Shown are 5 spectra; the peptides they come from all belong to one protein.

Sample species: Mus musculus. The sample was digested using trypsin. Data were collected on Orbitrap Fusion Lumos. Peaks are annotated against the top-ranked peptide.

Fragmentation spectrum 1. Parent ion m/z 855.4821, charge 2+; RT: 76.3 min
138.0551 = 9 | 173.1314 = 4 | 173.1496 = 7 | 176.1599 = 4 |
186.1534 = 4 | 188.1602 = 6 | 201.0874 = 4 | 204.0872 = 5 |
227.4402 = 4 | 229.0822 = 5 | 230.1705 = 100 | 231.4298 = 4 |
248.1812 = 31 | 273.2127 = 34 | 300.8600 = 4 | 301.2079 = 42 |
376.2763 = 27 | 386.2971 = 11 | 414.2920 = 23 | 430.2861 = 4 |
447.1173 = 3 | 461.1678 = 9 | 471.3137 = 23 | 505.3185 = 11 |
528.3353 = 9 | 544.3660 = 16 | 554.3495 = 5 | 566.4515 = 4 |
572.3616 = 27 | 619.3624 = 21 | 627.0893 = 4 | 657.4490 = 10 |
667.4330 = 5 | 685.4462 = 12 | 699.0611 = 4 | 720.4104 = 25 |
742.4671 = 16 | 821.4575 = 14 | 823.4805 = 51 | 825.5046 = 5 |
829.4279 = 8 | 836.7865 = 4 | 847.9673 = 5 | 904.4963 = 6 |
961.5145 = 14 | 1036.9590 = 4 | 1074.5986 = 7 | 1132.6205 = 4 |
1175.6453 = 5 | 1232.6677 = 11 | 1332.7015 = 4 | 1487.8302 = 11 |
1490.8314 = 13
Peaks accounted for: 376.2763 = y1 +K[TMT6plex], 505.3185 = y2 +E, 619.3624 = y3 +N, 720.4104 = y4 +T, 821.4575 = y5 +T, 301.2079 = b1 +[TMT6plex]-A, 414.2920 = b2 +L, 471.3137 = b3 +G, 572.3616 = b4 +T, 685.4462 = b5 +L, 742.4671 = b6 +G, 904.4963 = y6-CH4SO, 961.5145 = y7-CH4SO, 1074.5986 = y8-CH4SO, 1175.6453 = y9-CH4SO, 1232.6677 = y10-CH4SO, 554.3495 = b4-H2O, 667.4330 = b5-H2O, 825.5046 = b7-CH4SO, 273.2127 = a1, 386.2971 = a2, 544.3660 = a4, 657.4490 = a5, 823.4805 = precursor-CH4SO++, 230.1705 = intact tag
Peptide matches:
1. [TMT6plex]-ALGTLGM[Oxidation]TTNEK[TMT6plex] 99%

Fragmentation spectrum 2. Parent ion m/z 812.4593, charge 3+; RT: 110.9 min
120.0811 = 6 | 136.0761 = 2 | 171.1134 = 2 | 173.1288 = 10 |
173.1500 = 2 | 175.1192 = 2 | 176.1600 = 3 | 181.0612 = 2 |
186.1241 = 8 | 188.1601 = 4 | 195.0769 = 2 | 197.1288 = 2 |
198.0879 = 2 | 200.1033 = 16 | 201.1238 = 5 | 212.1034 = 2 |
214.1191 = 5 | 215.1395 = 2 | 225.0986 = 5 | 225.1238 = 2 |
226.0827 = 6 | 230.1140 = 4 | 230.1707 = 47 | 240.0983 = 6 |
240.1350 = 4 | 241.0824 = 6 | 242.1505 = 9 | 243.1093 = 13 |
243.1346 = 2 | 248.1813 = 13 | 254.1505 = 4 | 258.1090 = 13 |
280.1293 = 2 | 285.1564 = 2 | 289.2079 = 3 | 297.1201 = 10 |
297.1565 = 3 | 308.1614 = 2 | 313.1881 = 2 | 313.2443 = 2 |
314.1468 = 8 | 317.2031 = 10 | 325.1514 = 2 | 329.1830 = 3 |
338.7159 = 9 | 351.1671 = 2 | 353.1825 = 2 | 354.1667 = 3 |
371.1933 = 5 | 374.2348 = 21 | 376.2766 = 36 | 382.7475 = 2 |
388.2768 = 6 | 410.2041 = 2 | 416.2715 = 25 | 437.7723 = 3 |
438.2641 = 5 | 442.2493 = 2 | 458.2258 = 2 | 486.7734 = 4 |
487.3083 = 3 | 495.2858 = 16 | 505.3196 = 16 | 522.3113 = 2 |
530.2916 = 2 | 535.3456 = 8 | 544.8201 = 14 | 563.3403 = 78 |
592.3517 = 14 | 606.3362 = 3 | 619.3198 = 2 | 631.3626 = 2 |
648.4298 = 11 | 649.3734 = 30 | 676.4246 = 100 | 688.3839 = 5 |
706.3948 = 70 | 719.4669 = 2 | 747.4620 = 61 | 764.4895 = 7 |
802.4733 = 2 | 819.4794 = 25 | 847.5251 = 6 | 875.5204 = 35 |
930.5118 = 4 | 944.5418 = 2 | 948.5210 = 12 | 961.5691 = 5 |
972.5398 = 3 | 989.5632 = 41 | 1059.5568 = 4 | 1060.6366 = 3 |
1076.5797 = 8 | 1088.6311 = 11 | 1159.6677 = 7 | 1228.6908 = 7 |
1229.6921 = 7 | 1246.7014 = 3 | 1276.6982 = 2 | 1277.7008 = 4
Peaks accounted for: 376.2766 = y1 +K[TMT6plex], 505.3196 = y2 +E, 592.3517 = y3 +S, 649.3734 = y4 +G, 706.3948 = y5 +G, 819.4794 = y6 +L, 948.5210 = y7 +E, 1076.5797 = y8 +Q, 1276.6982 = y10 +SL, 317.2031 = b1 +[TMT6plex]-S, 416.2715 = b2 +V, 563.3403 = b3 +F, 676.4246 = b4 +I, 747.4620 = b5 +A, 875.5204 = b6 +Q, 989.5632 = b7 +N, 1088.6311 = b8 +V, 1159.6677 = b9 +A, 1246.7014 = b10 +S, 487.3083 = y2-H2O, 631.3626 = y4-H2O, 688.3839 = y5-H2O, 930.5118 = y7-H2O, 1059.5568 = y8-NH3, 972.5398 = b7-NH3, 1228.6908 = b10-H2O, 289.2079 = a1, 388.2768 = a2, 535.3456 = a3, 648.4298 = a4, 719.4669 = a5, 847.5251 = a6, 961.5691 = a7, 1060.6366 = a8, 171.1134 = internal-VA, 173.1288 = internal-SL-CO, 186.1241 = internal-NV-CO, 200.1033 = internal-AQ, 201.1238 = internal-SL, 214.1191 = internal-NV, 215.1395 = internal-EL-CO, 225.1238 = internal-EL-H2O, 230.1140 = internal-QE-CO, 240.0983 = internal-QE-H2O, 242.1505 = internal-LQ, 243.1093 = internal-QN, 243.1346 = internal-EL, 258.1090 = internal-QE, 285.1564 = internal-NVA, 313.1881 = internal-IAQ, 314.1468 = internal-AQN, 329.1830 = internal-SLQ, 353.1825 = internal-LQE-H2O, 371.1933 = internal-LQE, 458.2258 = internal-SLQE, 120.0811 = immonium F, 230.1707 = intact tag, 1229.6921 = b10-H2O M+1
Peptide matches:
1. [TMT6plex]-SVFIAQNVASLQELGGSEK[TMT6plex] 99%

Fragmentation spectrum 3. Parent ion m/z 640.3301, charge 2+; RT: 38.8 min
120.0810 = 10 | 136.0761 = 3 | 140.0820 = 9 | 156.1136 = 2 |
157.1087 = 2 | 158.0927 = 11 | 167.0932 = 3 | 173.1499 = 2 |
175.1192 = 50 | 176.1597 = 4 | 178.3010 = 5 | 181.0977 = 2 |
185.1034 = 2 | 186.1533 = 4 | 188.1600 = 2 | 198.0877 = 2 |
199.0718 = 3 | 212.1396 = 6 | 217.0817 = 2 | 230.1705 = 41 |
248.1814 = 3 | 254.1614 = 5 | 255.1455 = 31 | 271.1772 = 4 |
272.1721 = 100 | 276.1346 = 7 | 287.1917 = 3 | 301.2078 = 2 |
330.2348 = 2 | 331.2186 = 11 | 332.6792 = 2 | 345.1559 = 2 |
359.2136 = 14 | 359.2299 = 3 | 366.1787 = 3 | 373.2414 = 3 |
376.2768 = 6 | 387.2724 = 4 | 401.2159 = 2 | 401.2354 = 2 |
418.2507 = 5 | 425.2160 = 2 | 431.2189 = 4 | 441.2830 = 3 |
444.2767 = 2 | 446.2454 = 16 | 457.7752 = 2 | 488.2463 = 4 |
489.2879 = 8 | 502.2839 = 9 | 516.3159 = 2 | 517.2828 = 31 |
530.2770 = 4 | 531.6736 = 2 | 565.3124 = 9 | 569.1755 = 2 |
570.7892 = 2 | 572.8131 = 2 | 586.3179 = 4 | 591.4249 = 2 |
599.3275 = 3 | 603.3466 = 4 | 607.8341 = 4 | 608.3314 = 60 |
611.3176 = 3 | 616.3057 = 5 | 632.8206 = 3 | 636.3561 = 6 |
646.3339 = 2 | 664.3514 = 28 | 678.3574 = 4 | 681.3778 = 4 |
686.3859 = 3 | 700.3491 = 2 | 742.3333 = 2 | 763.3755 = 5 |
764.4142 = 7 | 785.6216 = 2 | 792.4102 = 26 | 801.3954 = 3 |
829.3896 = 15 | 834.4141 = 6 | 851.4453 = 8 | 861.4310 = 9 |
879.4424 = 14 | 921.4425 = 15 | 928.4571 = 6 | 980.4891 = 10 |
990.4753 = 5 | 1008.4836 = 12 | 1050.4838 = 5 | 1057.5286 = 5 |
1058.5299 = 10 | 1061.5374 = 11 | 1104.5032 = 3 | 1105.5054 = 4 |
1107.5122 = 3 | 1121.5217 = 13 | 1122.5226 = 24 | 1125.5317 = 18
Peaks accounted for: 175.1192 = y1 +R, 272.1721 = y2 +P, 401.2159 = y3 +E, 488.2463 = y4 +S, 616.3057 = y5 +Q, 763.3755 = y6 +F, 834.4141 = y7 +A, 921.4425 = y8 +S, 359.2136 = b1 +[TMT6plex]-E, 446.2454 = b2 +S, 517.2828 = b3 +A, 664.3514 = b4 +F, 792.4102 = b5 +Q, 879.4424 = b6 +S, 1008.4836 = b7 +E, 157.1087 = y1-H2O, 158.0927 = y1-NH3, 254.1614 = y2-H2O, 255.1455 = y2-NH3, 861.4310 = b6-H2O, 990.4753 = b7-H2O, 331.2186 = a1, 418.2507 = a2, 489.2879 = a3, 636.3561 = a4, 764.4142 = a5, 851.4453 = a6, 980.4891 = a7, 199.0718 = internal-SE-H2O, 217.0817 = internal-SE, 276.1346 = internal-FQ, 120.0810 = immonium F, 230.1705 = intact tag
Peptide matches:
1. [TMT6plex]-ESAFQSEPR 99%
Likely co-fragmented peptide: [TMT6plex]-GNEM[Oxidation]SEVLR/2 at m/z 640.33, with 387.2724 = y3, 401.2354 = b2, 516.3159 = y4, 530.2770 = b3, 603.3466 = y5

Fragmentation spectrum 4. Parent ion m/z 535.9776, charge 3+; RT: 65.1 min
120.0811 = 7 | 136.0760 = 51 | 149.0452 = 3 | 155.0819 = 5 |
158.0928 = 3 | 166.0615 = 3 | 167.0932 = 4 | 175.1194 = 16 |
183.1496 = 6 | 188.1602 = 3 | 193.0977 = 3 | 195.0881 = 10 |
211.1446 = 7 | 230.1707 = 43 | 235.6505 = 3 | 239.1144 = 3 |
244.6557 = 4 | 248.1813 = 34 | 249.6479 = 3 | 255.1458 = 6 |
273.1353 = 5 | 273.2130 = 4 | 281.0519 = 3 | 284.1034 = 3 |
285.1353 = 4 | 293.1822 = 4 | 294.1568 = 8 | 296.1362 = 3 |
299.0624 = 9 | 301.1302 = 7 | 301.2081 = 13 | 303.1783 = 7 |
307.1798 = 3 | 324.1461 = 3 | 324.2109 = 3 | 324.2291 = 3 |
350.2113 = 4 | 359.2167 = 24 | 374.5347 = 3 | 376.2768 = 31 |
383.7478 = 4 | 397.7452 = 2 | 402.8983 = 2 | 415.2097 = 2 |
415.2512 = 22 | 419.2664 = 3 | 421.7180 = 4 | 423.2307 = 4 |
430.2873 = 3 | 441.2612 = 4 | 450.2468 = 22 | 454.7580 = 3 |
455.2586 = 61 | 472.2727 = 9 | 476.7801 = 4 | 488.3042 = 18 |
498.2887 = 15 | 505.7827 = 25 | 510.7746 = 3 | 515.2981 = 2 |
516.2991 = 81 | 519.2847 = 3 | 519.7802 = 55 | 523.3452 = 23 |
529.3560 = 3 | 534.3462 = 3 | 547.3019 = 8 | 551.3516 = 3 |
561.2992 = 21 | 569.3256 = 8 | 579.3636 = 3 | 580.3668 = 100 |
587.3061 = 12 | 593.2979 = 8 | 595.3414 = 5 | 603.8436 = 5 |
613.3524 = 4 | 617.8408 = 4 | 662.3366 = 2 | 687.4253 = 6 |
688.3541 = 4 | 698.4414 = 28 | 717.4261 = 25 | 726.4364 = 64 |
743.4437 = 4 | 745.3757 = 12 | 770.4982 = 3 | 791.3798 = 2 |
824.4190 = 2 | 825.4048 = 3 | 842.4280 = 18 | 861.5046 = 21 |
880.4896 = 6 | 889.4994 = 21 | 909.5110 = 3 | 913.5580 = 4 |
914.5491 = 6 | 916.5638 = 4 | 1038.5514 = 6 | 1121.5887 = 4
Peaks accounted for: 376.2768 = y1 +K[TMT6plex], 523.3452 = y2 +F, 580.3668 = y3 +G, 717.4261 = y4 +H, 359.2167 = y4++, 880.4896 = y5 +Y, 301.2081 = b1 +[TMT6plex]-A, 415.2512 = b2 +N, 516.2991 = b3 +T, 613.3524 = b4 +P, 726.4364 = b5 +L, 889.4994 = b6 +Y, 498.2887 = b3-H2O, 595.3414 = b4-H2O, 273.2130 = a1, 488.3042 = a3, 698.4414 = a5, 861.5046 = a6, 167.0932 = internal-HG-CO, 183.1496 = internal-PL-CO, 195.0881 = internal-HG, 211.1446 = internal-PL, 273.1353 = internal-YH-CO, 301.1302 = internal-YH, 120.0811 = immonium F, 136.0760 = immonium Y, 230.1707 = intact tag
Peptide matches:
1. [TMT6plex]-ANTPLYHGFK[TMT6plex] 99%

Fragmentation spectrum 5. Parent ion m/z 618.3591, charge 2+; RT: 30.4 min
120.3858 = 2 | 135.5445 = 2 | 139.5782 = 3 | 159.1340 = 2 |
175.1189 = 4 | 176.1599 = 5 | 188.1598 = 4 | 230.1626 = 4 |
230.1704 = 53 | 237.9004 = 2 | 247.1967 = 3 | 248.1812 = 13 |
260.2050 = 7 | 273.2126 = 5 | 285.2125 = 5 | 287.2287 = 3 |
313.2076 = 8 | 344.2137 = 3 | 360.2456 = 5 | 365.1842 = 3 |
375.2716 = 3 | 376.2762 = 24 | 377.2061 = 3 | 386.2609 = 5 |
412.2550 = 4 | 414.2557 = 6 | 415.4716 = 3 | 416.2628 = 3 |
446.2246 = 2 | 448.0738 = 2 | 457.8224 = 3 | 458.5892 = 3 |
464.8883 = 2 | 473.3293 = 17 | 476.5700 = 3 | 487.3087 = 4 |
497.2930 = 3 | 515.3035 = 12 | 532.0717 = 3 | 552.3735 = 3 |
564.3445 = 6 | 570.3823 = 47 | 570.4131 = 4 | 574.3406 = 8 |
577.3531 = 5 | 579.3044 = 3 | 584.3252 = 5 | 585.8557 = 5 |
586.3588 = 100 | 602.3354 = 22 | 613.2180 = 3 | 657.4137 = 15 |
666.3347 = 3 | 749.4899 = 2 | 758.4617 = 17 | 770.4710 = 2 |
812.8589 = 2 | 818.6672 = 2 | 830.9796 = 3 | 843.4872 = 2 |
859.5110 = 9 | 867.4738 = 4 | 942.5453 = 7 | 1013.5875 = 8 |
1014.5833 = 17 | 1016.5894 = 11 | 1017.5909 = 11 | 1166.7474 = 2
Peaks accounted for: 376.2762 = y1 +K[TMT6plex], 473.3293 = y2 +P, 570.3823 = y3 +P, 657.4137 = y4 +S, 758.4617 = y5 +T, 859.5110 = y6 +T, 377.2061 = b1 +[TMT6plex]-M[Oxidation], 579.3044 = b3 +TT, 666.3347 = b4 +S, 552.3735 = y3-H2O, 414.2557 = b2-CH4SO, 515.3035 = b3-CH4SO, 602.3354 = b4-CH4SO, 586.3588 = precursor-CH4SO++, 230.1704 = intact tag
Peptide matches:
1. [TMT6plex]-M[Oxidation]TTSPPK[TMT6plex] 99%

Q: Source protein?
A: E3 ubiquitin-protein ligase UBR4 (Ubr4, A2AN08).